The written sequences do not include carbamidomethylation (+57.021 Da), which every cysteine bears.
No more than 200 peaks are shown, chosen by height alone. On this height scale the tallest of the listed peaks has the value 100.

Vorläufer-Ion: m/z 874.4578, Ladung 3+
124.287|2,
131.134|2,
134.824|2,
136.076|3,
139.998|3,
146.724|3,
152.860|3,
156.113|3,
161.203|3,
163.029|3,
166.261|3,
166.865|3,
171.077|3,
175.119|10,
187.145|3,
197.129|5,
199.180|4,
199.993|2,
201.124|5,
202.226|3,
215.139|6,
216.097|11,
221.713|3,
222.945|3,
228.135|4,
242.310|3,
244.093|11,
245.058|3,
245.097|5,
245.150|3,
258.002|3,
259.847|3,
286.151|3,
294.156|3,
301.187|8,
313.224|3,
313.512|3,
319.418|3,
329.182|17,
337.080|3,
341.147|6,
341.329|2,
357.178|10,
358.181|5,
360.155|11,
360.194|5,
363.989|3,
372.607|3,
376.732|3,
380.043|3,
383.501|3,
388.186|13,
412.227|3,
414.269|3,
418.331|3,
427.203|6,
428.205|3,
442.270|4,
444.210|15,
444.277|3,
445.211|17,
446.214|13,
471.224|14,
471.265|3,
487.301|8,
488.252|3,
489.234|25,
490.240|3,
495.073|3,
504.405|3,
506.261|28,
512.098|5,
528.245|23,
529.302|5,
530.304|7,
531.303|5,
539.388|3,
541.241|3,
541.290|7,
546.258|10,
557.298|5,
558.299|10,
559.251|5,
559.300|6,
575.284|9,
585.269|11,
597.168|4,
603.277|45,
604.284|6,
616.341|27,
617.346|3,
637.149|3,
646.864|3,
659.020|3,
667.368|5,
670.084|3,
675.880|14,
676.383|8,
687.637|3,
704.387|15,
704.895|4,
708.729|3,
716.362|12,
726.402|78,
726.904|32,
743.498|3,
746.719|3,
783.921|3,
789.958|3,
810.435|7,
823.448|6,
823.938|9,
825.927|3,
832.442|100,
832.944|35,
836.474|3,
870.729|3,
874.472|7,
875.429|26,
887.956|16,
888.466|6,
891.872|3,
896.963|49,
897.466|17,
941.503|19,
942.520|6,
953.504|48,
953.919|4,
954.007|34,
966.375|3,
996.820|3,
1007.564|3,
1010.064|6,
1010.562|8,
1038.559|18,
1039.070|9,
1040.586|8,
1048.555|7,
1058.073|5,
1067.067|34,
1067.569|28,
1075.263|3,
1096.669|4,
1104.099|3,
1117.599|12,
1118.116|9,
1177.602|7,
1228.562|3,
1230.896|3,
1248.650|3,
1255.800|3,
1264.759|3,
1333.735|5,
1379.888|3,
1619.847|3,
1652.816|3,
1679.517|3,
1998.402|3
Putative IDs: {"(-17.03)-QYLTGGLIEPDTPGRVPLDEALQR": 0.99}
Theoretical neutral mass: 2620.3497 Da
Mass error: +0.7 ppm
Matched intensity: 62%
Bonds covered: 15 of 23
Protein match: Plectin (PLEC, Q15149)
Location: 4528-4551
Measured neutral mass: 2620.352 Da
Explained peaks: 175.119 -> y1; 487.301 -> y4; 616.341 -> y5; 941.503 -> y8; 1040.586 -> y9; 675.880 -> y12++; 726.402 -> y13++; 783.921 -> y14++; 832.442 -> y15++; 896.963 -> y16++; 953.504 -> y17++; 1038.559 -> y19++; 1067.067 -> y20++; 1117.599 -> y21++; 388.186 -> b3; 489.234 -> b4; 546.258 -> b5; 603.277 -> b6; 716.362 -> b7; 286.151 -> y2-NH3; 357.178 -> y6-H2O++; 1333.735 -> y12-NH3; 667.368 -> y12-NH3++; 823.448 -> y15-H2O++; 823.938 -> y15-NH3++; 887.956 -> y16-H2O++; 1058.073 -> y20-H2O++; 471.224 -> b4-H2O; 528.245 -> b5-H2O; 585.269 -> b6-H2O; 360.194 -> a3; 575.284 -> a6; 187.145 -> int LT-CO; 197.129 -> int VP; 215.139 -> int LT; 216.097 -> int TGG; 228.135 -> int GGL; 329.182 -> int LTGG; 136.076 -> imm Y; 490.240 -> b4 iso1; 604.284 -> b6 iso1; 617.346 -> y5 iso1; 676.383 -> y12++ iso1; 726.904 -> y13++ iso1; 832.944 -> y15++ iso1; 897.466 -> y16++ iso1; 954.007 -> y17++ iso1; 1067.569 -> y20++ iso1

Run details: The material is from Homo sapiens. Sample conditions: clinical group: histologically normal; time: adult; material: monocytes; extract: basic reversed-phase peptide fractionation; method: basic reversed-phase fractionation, LTQ Orbitrap Elite; fraction: 26. Tandem mass spectra were obtained by HCD.